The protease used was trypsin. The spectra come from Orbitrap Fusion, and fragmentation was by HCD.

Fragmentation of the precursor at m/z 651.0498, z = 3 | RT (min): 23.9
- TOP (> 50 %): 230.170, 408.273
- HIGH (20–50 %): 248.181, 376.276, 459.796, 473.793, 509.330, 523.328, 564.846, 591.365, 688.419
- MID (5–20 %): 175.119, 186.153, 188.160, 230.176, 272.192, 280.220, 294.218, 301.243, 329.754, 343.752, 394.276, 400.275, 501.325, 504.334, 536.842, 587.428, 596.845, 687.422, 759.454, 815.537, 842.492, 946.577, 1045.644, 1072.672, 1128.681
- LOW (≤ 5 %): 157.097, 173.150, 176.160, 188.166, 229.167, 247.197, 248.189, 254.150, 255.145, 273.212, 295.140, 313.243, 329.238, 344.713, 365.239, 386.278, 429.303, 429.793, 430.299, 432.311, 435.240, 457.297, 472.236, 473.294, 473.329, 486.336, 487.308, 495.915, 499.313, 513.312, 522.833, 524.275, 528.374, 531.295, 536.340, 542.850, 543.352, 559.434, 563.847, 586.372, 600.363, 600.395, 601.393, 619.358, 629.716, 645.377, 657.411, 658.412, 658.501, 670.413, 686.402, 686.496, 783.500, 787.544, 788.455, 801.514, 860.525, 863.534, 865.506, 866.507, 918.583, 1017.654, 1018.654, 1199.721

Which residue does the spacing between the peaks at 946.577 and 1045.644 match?
The two peaks differ by 99.067; this matches valine (V), residue mass 99.068.

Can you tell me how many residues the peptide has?
Length: 11 residues.

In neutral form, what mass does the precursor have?
That works out to 1950.128 Da: (m/z − 1.00728) × 3.

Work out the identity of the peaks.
{"whole tag": 230.170, "b1++": 294.218, "b2++": 343.752, "y4++": 344.713, "y1": 376.276, "b3++": 408.273, "b4++": 473.793, "y2-NH3": 487.308, "y2": 504.334, "b5++": 523.328, "a1": 559.434, "b1": 587.428, "y3": 591.365, "b6++": 596.845, "precursor-CH4SO+++": 629.716, "precursor-NH3+++": 645.377, "a2": 658.501, "y4-H2O": 670.413, "b2": 686.496, "y4": 688.419, "y5": 759.454, "a3": 787.544, "b3": 815.537, "y6-CH4SO": 842.492, "a4": 918.583, "b4": 946.577, "a5": 1017.654, "a5 13C": 1018.654, "b5": 1045.644, "b6-CH4SO": 1128.681, "b7-CH4SO": 1199.721}

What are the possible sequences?
(+229.16)-K(+229.16)VEMVM(+15.99)APSQK(+229.16) [99%]

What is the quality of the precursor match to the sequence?
The calculated value is m/z 651.0490, and the resulting error is +1.3 ppm.

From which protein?
Kinectin 1 (Ktn1, A0A8I6A4W2), residues 180 to 190.

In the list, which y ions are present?
y1, y2, y3, y4 and y5.

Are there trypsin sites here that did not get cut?
Cleavage was missed after K1, for a total of 1.